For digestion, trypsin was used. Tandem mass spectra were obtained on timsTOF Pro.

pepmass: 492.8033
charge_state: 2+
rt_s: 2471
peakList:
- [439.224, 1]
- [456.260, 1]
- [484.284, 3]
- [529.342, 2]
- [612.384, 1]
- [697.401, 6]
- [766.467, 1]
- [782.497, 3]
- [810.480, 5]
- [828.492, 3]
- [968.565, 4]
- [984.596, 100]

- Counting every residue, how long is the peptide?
  Length: 9 residues.

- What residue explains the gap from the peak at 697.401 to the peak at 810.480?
  Gap 113.079: leucine or isoleucine (L/I), residue mass 113.084.

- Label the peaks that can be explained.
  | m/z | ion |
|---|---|
| 439.22 | b4-NH3 |
| 456.26 | b4 |
| 484.28 | precursor-NH3++ |
| 529.34 | y5 |
| 697.40 | b7 |
| 810.48 | b8 |
| 828.49 | y8 |
| 984.60 | precursor |

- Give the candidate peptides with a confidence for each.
  RGLEALGLR 0.99